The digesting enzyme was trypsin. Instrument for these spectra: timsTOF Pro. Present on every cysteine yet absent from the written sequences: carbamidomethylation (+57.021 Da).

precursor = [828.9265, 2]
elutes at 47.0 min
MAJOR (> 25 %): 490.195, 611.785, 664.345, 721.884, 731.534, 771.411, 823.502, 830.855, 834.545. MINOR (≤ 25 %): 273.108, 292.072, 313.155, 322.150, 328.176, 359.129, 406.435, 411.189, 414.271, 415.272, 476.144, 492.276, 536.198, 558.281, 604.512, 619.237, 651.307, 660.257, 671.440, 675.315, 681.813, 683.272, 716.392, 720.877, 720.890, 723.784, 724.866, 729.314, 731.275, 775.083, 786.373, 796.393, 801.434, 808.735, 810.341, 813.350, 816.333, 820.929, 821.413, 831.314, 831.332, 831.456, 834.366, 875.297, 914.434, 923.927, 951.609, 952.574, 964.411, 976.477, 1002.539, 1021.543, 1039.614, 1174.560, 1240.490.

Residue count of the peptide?
Residue count: 15.

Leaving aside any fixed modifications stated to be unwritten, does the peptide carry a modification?
Nope.

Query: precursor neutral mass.
With 1.00728 as the proton mass, (m/z − 1.00728) × 2 = 1655.838 Da.

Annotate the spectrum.
y4 414.271
y8 823.502
y9 951.609
y12++ 664.345
y13++ 720.890
y14++ 771.411
b4 490.195
b5 619.237
b7 834.366
b10++ 558.281

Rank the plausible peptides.
DTLCESKPLAQGPLK
Estimated confidence: 99%
Other possibilities: none found